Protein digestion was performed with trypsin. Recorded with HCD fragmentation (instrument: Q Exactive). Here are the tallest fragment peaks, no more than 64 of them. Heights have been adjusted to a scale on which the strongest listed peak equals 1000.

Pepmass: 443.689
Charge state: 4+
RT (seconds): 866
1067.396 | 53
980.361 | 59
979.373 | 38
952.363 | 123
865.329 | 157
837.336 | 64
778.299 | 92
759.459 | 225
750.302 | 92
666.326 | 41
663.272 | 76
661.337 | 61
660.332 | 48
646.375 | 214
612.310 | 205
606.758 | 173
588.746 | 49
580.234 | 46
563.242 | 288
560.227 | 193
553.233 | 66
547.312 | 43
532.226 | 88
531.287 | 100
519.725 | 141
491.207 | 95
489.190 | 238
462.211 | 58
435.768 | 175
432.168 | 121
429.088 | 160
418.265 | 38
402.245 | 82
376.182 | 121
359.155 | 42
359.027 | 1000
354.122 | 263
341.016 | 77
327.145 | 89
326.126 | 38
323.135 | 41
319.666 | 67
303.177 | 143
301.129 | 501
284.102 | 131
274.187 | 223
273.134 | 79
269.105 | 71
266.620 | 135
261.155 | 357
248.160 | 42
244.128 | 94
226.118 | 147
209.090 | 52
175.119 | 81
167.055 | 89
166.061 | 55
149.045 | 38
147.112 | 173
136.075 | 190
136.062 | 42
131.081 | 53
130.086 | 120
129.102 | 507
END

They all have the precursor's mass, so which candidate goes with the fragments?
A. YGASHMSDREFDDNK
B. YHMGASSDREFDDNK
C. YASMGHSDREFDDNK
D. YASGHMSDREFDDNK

YHMGASSDREFDDNK, candidate B.

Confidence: firm, 99%
Identified fragments: 147.112 = y(1), 261.155 = y(2), 131.081 = y(2)²⁺, 376.182 = y(3), 491.207 = y(4), 462.211 = y(7)²⁺, 519.725 = y(8)²⁺, 563.242 = y(9)²⁺, 606.758 = y(10)²⁺, 301.129 = b(2), 432.168 = b(3), 489.190 = b(4), 560.227 = b(5), 129.102 = y(1)-H2O, 130.086 = y(1)-NH3, 244.128 = y(2)-NH3, 359.155 = y(3)-NH3, 273.134 = a(2), 326.126 = internal HMG, 136.075 = immonium Y